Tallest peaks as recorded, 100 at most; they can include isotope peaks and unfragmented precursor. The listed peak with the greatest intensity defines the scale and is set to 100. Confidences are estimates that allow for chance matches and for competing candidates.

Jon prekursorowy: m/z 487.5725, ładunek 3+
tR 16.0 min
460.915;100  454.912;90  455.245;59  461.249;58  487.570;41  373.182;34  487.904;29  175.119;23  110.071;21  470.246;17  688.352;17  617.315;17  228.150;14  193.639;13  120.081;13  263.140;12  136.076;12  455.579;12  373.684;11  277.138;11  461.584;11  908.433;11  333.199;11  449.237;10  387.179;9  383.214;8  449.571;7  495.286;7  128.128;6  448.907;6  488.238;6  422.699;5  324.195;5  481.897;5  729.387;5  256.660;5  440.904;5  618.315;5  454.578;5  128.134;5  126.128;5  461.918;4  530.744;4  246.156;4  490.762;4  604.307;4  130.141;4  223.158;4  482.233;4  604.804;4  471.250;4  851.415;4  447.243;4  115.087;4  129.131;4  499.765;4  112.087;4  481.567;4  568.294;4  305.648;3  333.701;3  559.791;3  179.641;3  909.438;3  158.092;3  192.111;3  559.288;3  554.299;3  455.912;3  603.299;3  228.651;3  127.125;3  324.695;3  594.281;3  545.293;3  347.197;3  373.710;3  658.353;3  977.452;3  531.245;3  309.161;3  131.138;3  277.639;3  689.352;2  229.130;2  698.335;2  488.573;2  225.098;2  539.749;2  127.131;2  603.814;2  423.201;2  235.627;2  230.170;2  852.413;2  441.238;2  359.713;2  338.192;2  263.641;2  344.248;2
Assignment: (+229.16)-RS(+79.97)GYAFSHAR
Assignment confidence: 99%
PTMs: a TMT 6/10/11-plex tag on the N-terminus and phosphorylation on S2 | Calculated monoisotopic mass: 1459.6925 Da | Intensity explained: 62% | Bonds covered: 9 of 9 | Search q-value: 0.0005
Peak labels:
m/z 110.071: imm. H
m/z 112.087: imm. R-NH3
m/z 120.081: imm. F
m/z 126.128: tag reporter
m/z 127.125: tag reporter
m/z 127.131: tag reporter
m/z 128.128: tag reporter
m/z 128.134: tag reporter
m/z 129.131: tag reporter
m/z 130.141: tag reporter
m/z 131.138: tag reporter
m/z 136.076: imm. Y
m/z 158.092: y1-NH3
m/z 175.119: y1
m/z 192.111: y3^2
m/z 193.639: b1^2
m/z 225.098: internal SH
m/z 228.150: b2-H3PO4^2
m/z 228.651: b2-H3PO4^2+i
m/z 229.130: y2-NH3
m/z 230.170: whole tag
m/z 235.627: y4^2
m/z 246.156: y2
m/z 256.660: b3-H3PO4^2
m/z 277.138: b2^2
m/z 277.639: b2^2+i
m/z 305.648: b3^2
m/z 309.161: y5^2
m/z 338.192: b4-H3PO4^2
m/z 373.710: b5-H3PO4^2
m/z 383.214: y3
m/z 387.179: b4^2
m/z 422.699: b5^2
m/z 423.201: b5^2+i
m/z 447.243: b6-H3PO4^2
m/z 454.912: p-H3PO4^3
m/z 455.245: p-H3PO4^3+i
m/z 455.579: p-H3PO4^3+2i
m/z 455.912: p-H3PO4^3+3i
m/z 470.246: y4
m/z 471.250: y4+i
m/z 481.567: p-H2O^3
m/z 481.897: p-NH3^3
m/z 482.233: p-NH3^3+i
m/z 487.570: p^3
m/z 487.904: p^3+i
m/z 488.238: p^3+2i
m/z 488.573: p^3+3i
m/z 490.762: b7-H3PO4^2
m/z 530.744: b7-H2O^2
m/z 531.245: b7-H2O^2+i
m/z 539.749: b7^2
m/z 559.288: b8-H3PO4^2
m/z 559.791: b8-H3PO4^2+i
m/z 617.315: y5
m/z 618.315: y5+i
m/z 688.352: y6
m/z 689.352: y6+i
m/z 851.415: y7
m/z 852.413: y7+i
m/z 908.433: y8
m/z 909.438: y8+i
m/z 977.452: y9-H3PO4

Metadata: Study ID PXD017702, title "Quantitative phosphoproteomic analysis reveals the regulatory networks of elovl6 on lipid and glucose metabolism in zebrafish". Taxon: Danio rerio. Protease used: trypsin. Tandem mass spectra were obtained on Q Exactive Plus by means of HCD fragmentation.